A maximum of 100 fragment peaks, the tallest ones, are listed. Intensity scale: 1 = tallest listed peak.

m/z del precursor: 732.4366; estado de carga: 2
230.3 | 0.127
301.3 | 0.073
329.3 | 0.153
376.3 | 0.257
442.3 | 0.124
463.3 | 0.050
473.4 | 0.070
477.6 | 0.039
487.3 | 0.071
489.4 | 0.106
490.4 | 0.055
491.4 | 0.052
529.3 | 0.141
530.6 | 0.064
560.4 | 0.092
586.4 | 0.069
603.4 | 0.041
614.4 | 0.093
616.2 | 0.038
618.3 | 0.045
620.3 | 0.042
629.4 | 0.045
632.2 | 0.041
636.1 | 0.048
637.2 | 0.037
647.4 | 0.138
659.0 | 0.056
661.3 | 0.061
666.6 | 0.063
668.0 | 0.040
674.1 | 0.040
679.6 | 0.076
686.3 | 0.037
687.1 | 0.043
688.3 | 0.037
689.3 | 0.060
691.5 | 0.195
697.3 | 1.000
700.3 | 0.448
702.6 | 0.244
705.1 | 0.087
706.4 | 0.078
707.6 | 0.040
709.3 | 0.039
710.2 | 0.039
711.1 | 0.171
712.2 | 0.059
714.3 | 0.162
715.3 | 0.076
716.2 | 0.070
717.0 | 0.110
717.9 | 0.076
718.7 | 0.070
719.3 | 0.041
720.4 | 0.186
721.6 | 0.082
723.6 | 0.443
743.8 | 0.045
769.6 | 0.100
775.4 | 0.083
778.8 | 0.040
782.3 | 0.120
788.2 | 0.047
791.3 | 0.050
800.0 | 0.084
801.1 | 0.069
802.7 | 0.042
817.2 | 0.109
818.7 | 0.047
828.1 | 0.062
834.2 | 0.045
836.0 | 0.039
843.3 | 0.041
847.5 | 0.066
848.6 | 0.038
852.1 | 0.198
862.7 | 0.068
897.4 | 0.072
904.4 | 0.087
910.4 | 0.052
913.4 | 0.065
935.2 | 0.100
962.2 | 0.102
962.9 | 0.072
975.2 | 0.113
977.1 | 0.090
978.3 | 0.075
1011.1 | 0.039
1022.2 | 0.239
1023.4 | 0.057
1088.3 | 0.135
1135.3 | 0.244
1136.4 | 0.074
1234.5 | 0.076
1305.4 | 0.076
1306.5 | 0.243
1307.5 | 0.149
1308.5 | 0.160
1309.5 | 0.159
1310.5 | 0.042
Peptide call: (+229.16)-VLSC(+57.02)QSALK(+229.16) [confident]
Modifications: a TMT 6/10/11-plex tag on the N-terminus, carbamidomethylation on C4 and a TMT 6/10/11-plex tag on K9
Formula: C58[13C]8H116N14[15N]2O18S
Calculated monoisotopic mass: 1462.8583 Da
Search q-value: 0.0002
Residues whose order the peaks leave open: none
What each peak is:
- 376.3: y1 +K(+229.16)
- 489.4: y2 +L
- 560.4: y3 +A
- 647.4: y4 +S
- 775.4: y5 +Q
- 935.2: y6 +C(+57.02)
- 1135.3: y8 +LS
- 329.3: b1 +(+229.16)-V
- 442.3: b2 +L
- 529.3: b3 +S
- 689.3: b4 +C(+57.02)
- 817.2: b5 +Q
- 904.4: b6 +S
- 975.2: b7 +A
- 1088.3: b8 +L
- 629.4: y4-H2O
- 301.3: a1
- 723.6: p-H2O++
- 1136.4: y8 isotope

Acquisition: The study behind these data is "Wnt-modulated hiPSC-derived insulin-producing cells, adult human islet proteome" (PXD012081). This one is from Homo sapiens. Sample details: run type: fraction series; material: hiPSC-derived pancreatic endocrine cells and adult pancreatic islets (mixed in TMT pool); extract: basic pH reversed-phase peptide fraction. For digestion, trypsin was used. MS2 spectra: CID, acquired on Orbitrap Fusion. Fragment m/z values are accurate only to about 0.5.